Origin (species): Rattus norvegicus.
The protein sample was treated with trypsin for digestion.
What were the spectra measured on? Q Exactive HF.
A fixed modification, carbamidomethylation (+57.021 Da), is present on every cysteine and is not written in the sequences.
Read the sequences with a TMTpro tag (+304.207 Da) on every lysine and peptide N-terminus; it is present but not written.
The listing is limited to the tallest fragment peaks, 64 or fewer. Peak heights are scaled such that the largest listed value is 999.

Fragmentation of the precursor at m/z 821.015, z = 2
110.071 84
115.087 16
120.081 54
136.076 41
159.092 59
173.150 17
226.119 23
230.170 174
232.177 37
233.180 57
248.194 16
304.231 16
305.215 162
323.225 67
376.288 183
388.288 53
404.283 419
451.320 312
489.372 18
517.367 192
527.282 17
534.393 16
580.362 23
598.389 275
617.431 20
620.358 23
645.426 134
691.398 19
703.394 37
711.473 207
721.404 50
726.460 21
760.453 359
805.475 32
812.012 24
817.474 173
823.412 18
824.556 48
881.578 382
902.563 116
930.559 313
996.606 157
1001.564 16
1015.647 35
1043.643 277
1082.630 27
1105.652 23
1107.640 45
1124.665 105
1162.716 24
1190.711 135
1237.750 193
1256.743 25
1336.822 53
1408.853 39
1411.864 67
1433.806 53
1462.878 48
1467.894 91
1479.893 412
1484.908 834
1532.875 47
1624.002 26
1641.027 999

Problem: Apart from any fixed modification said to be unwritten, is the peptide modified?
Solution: Yes. To report: deamidation on N4.

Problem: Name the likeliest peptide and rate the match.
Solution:
1) VLQN(deam)GLLFK | 0.95
2) VIQN(deam)GILFK | 0.05
I/L variants: identical fragment masses.

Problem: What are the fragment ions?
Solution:
1641.03: p+
404.28: b1+
881.58: y5+
760.45: b4+
930.56: b6+
451.32: y1+
1043.64: b7+
598.39: y2+
711.47: y3+
1237.75: y8+
517.37: b2+
376.29: a1+
817.47: b5+
305.22: intact tag
996.61: y6+
1190.71: b8+
645.43: b3+
902.56: a6+
1124.67: y7+
120.08: imm(F)
824.56: y4+
1107.64: y7-NH3+
1015.65: a7+
1162.72: a8+
812.01: p-H2O++
617.43: a3+
489.37: a2+

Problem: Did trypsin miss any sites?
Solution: It has none.

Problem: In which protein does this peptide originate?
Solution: Glycerol-3-phosphate dehydrogenase [NAD(+)] (Gpd1l3, A6K532), residues 257 to 265 (not unique: other genes encoding it, 2).

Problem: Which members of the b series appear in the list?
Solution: b1, b2, b3, b4, b5, b6, b7 and b8.